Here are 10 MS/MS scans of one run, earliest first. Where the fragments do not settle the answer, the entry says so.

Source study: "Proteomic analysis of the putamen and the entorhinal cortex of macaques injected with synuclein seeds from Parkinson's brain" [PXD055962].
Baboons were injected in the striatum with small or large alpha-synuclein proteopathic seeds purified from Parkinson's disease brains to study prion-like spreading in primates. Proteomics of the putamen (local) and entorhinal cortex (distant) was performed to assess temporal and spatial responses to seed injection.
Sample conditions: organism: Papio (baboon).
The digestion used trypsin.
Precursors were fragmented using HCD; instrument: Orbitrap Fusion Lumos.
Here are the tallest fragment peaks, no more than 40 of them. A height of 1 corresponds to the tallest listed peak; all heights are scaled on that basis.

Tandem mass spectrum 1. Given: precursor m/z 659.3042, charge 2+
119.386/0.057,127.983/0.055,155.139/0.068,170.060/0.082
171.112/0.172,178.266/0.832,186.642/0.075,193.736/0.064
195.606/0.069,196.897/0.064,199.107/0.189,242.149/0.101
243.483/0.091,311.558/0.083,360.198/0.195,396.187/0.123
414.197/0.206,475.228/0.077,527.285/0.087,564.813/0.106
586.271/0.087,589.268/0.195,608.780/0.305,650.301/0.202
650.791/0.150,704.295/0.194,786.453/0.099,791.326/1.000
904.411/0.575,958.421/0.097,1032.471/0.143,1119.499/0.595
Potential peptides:
- TPSQLSDNN[+0.9840]GRQ (prob. 0.99)
Formula: C51H84N18O23; Error: -1.4 ppm; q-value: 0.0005; Measured neutral mass: 1316.594 Da
Annotation: 171.112 a2, 199.107 b2, 242.149 internal QL, 360.198 y3, 396.187 b4-18, 414.197 b4, 475.228 y4, 527.285 b5, 586.271 b11^2, 589.268 y5, 608.780 y11^2, 650.301 precursor-18^2, 650.791 precursor-17^2, 704.295 y6, 791.326 y7, 904.411 y8, 1032.471 y9, 1119.499 y10

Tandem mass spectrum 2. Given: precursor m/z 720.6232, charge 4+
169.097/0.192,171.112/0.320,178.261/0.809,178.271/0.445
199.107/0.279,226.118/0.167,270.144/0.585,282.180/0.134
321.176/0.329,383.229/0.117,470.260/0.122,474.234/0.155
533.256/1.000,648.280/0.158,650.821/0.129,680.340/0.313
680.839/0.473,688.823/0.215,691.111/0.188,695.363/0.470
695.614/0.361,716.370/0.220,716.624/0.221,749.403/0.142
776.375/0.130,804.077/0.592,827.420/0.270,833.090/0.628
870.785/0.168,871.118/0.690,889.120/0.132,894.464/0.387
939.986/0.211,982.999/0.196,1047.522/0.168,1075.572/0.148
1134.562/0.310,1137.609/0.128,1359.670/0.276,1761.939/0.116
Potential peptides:
- TPALSPQRPLTTQQ[+0.9840]PQSGTLKDPDSSK (prob. 0.30)
- TPALSPQRPLTTQ[+0.9840]QPQSGTLKDPDSSK (prob. 0.30)
- TPALSPQ[+0.9840]RPLTTQQPQSGTLKDPDSSK (prob. 0.25)
Localization is not certain.
Measured neutral mass: 2878.464 Da
Annotation (top candidate): 169.097 internal PA, 171.112 a2, 199.107 b2, 226.118 internal PQ, 270.144 b3, 282.180 internal PAL, 321.176 y3, 383.229 b4, 470.260 b5, 533.256 y5, 648.280 y6, 680.340 y13^2, 680.839 y13^2 iso1, 695.363 b7, 716.370 precursor-17^4, 716.624 precursor-17^4 iso1, 776.375 y7, 804.077 y22^3, 833.090 y23^3, 870.785 y24^3, 894.464 y25^3, 1047.522 y10, 1134.562 y11, 1359.670 y13

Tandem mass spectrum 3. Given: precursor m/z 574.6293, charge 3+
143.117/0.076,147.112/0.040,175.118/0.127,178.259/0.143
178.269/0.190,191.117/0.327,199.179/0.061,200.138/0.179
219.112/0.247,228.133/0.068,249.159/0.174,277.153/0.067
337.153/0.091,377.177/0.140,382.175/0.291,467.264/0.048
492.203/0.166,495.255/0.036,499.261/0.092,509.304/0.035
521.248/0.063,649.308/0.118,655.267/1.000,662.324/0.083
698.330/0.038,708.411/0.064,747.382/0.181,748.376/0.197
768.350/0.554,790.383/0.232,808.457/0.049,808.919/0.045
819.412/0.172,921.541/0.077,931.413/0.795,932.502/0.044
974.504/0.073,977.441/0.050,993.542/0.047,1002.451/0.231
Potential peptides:
- NRLDYQIAVQNMTR (prob. 0.75)
Measured neutral mass: 1720.866 Da
Annotation: 175.118 y1, 499.261 b4, 521.248 y4, 649.308 y5, 662.324 b5, 748.376 y6, 790.383 b6, 819.412 y7, 932.502 y8, 974.504 b8

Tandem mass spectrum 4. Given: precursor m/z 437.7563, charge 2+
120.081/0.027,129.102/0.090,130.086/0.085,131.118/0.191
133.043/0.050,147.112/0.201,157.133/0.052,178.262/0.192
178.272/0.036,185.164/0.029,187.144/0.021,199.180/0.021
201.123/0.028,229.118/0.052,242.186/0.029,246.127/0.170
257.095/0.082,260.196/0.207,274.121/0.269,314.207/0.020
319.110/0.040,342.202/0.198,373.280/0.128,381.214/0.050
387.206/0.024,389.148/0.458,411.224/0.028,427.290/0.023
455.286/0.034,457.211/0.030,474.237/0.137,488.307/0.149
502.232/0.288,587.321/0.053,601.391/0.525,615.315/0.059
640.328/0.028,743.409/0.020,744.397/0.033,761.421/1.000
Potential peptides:
- IC[+57.0215]LDILK (prob. 0.90)
Formula: C39H71N9O11S; Error: -1.5 ppm; Measured neutral mass: 873.498 Da
Annotation: 129.102 y1-18, 130.086 y1-17, 133.043 immonium C(cam), 147.112 y1, 201.123 internal LD-28, 229.118 internal LD, 242.186 y2-18, 246.127 a2, 260.196 y2, 274.121 b2, 342.202 internal LDI, 373.280 y3, 381.214 y6^2, 387.206 b3, 389.148 internal C[+57.0215]LD, 455.286 internal LDIL, 474.237 a4, 488.307 y4, 502.232 b4, 587.321 a5, 601.391 y5, 615.315 b5, 743.409 y6-18, 744.397 y6-17, 761.421 y6

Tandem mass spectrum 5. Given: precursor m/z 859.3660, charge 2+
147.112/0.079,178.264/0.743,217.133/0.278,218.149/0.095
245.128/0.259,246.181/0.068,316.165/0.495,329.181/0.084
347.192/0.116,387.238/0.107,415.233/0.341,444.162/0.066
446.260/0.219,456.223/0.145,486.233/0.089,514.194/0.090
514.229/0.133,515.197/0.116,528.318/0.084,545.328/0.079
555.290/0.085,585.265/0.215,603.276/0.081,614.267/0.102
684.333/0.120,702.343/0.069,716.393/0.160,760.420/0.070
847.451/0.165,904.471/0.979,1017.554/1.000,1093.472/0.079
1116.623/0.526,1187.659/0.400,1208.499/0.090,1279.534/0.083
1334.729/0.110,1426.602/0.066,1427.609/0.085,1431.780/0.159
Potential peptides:
- QYFADANEAESWMR (prob. 0.80)
Measured neutral mass: 1716.717 Da
Annotation: 1093.472 y9, 1208.499 y10, 1279.534 y11, 1426.602 y12, 1427.609 y12 iso1

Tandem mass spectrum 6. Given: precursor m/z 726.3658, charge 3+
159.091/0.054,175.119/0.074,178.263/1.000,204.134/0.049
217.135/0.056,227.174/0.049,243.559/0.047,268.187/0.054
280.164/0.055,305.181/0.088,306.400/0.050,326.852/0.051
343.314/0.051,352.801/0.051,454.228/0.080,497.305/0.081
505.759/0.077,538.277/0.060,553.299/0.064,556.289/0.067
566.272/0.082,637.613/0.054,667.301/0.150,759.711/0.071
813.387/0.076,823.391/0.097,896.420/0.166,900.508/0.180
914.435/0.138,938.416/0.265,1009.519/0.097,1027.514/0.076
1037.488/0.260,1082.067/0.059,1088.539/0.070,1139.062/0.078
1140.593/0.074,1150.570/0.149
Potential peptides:
- THFAVAGETILVDGVSEEFR (prob. 0.90)
Formula: C97H149N25O32; Error: -2.1 ppm; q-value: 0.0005; Measured neutral mass: 2176.076 Da; Termini: one end was not made by the enzyme
Annotation: 175.119 y1, 227.174 internal IL, 538.277 b5-18, 556.289 b5, 667.301 y5, 813.387 b8, 823.391 y7, 896.420 b9-18, 914.435 b9, 938.416 y8, 1027.514 b10, 1037.488 y9, 1140.593 b11, 1150.570 y10

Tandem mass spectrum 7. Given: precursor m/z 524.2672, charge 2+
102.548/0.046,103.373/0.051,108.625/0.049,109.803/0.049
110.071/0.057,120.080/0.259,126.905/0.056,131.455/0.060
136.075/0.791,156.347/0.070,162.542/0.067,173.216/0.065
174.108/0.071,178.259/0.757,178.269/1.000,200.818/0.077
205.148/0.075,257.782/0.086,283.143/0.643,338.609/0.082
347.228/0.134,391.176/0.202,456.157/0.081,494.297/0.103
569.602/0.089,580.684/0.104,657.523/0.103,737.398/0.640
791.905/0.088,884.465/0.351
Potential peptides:
- YFGWFLSK (prob. 0.98)
Formula: C55H70N10O11; Error: -2.6 ppm; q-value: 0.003; Measured neutral mass: 1046.520 Da; Termini: one end was not made by the enzyme
Annotation: 120.080 immonium F, 136.075 immonium Y, 283.143 a2, 347.228 y3, 391.176 internal FGW, 494.297 y4, 737.398 y6, 884.465 y7

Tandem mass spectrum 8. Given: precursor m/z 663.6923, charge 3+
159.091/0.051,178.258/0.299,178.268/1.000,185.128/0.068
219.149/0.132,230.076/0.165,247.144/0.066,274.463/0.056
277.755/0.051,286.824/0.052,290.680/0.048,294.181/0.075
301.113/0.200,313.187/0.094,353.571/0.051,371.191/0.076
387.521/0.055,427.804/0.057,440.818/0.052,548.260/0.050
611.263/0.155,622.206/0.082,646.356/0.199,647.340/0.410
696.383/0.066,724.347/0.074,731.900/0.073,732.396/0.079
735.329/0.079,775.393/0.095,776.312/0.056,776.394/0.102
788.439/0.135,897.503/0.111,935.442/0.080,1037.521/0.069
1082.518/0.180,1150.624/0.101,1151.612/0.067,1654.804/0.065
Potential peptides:
- DNALLAQLIQDK[+57.0215]LDAYK (prob. 0.30)
Measured neutral mass: 1988.055 Da
Annotation: 230.076 b2, 301.113 b3, 696.383 y11^2, 731.900 y12^2, 732.396 y12^2 iso1, 788.439 y13^2, 1037.521 y8, 1150.624 y9

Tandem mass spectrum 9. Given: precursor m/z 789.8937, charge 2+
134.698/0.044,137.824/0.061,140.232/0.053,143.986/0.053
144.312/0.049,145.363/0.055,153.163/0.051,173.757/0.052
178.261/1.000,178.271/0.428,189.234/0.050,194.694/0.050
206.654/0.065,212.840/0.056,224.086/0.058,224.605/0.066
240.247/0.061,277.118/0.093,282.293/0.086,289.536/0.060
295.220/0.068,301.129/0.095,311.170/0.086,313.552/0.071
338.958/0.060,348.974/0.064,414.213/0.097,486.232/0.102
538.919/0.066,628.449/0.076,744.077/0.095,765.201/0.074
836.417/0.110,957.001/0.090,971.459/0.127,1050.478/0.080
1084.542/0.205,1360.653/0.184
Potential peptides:
- YHLPYPEAIFEIS (prob. 0.80)
Measured neutral mass: 1577.773 Da
Annotation: 301.129 b2, 414.213 b3, 486.232 b8^2, 971.459 b8, 1084.542 b9, 1360.653 b11

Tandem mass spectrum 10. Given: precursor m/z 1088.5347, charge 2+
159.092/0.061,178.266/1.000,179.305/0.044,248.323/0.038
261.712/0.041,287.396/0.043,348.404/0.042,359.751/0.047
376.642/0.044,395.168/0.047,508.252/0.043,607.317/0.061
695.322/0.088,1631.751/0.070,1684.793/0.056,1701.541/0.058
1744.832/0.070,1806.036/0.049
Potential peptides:
- DAAHLVNQDDPNVLEIWNL (prob. 0.90)
Formula: C96H146N26O32; Error: -2.2 ppm; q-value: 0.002; Measured neutral mass: 2175.055 Da; Termini: one end was not made by the enzyme
Annotation: 159.092 immonium W, 395.168 b4, 508.252 b5, 607.317 b6, 695.322 b13^2, 1631.751 b15, 1744.832 b16